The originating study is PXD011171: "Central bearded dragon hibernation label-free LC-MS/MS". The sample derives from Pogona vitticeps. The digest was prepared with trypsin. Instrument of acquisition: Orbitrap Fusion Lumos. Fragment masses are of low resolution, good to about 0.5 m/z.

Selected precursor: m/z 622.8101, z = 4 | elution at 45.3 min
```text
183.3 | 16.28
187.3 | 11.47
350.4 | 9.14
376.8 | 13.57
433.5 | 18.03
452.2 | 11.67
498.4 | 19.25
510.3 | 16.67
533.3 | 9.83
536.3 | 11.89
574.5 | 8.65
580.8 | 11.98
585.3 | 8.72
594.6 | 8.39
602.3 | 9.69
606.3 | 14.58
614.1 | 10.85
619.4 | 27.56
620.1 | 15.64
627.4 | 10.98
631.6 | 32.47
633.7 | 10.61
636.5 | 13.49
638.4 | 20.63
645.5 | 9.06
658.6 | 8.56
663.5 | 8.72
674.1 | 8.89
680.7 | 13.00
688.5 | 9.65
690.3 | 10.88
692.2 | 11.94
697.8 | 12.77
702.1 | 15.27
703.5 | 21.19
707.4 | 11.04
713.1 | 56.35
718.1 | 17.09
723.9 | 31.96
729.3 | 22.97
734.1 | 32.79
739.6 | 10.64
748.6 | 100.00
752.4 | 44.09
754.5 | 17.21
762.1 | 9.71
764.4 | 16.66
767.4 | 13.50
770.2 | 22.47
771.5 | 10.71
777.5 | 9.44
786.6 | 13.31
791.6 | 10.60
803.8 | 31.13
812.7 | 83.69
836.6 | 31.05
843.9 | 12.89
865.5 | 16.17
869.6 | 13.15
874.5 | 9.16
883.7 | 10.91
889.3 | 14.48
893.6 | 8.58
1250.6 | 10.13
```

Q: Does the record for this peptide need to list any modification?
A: Yes. On the peptide: carbamidomethylation on C4 and carbamidomethylation on C14.

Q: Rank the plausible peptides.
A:
1) HVLC(+57.02)QNLQAYTARC(+57.02)QAAGAEVK [firm, 99%]

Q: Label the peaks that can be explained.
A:
m/z 350.4: b3
m/z 376.8: b6++
m/z 433.5: b7++
m/z 510.3: b4
m/z 574.5: y6
m/z 580.8: y11++
m/z 627.4: y7-H2O
m/z 631.6: y12++
m/z 638.4: b5
m/z 645.5: y7
m/z 713.1: y13++
m/z 748.6: y14++
m/z 752.4: b6
m/z 812.7: y15++
m/z 865.5: b7

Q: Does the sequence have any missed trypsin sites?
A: Missed after R13; count 1.

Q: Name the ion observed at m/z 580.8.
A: For m/z 580.8, the assignment is y11++: the last 11 residues (ARCQAAGAEVK), charge 2+.

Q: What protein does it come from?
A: IgGFc-binding protein-like (LOC110091486, A0A6J0VEL6), residues 1189 to 1210.